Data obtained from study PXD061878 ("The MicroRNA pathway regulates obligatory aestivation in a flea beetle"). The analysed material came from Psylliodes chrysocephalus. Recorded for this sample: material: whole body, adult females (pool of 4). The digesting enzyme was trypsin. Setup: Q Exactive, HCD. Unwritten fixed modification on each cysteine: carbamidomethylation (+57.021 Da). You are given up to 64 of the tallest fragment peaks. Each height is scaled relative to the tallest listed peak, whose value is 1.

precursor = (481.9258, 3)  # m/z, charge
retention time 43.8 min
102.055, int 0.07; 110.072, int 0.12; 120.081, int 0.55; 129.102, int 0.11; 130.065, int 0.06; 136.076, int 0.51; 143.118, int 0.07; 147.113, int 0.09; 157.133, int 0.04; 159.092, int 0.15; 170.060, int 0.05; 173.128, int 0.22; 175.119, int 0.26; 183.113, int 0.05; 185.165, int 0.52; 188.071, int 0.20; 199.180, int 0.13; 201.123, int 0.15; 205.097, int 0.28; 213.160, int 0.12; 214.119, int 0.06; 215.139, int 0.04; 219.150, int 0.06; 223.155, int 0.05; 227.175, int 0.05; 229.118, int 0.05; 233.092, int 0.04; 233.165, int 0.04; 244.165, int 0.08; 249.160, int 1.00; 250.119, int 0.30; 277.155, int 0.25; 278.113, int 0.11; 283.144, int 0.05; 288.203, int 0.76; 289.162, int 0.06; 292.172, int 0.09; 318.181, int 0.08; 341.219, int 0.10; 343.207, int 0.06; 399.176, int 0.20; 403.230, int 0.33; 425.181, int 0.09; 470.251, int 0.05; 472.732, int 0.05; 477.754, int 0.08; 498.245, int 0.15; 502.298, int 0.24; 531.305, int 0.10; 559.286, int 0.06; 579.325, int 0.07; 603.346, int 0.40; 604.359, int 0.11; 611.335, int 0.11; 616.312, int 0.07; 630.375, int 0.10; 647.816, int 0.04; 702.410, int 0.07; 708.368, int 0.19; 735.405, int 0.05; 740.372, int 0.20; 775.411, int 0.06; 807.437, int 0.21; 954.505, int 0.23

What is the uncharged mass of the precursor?
Subtract 1.00728 from the m/z and multiply the result by 3: 1442.756 Da.

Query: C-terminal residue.
Arginine, R.

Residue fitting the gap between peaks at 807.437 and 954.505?
Gap: 147.068 | Match: phenylalanine (F) | Residue mass: 147.068

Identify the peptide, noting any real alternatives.
LVNYFVEEFKR (confidence 0.99)

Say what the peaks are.
102.055 imm(E) | 120.081 imm(F) | 136.076 imm(Y) | 175.119 y1 | 185.165 a2 | 213.160 b2 | 425.181 int NYF | 477.754 y7^2 | 559.286 y8^2 | 579.325 y4 | 616.312 y9^2 | 708.368 y5 | 807.437 y6 | 954.505 y7
Likely also present: FNHVLEVTVDLR, 3+, precursor 481.26. Ions: 288.203 y2 | 399.176 b3 | 403.230 y3 | 498.245 b4 | 502.298 y4 | 603.346 y5 | 702.410 y6 | 740.372 b6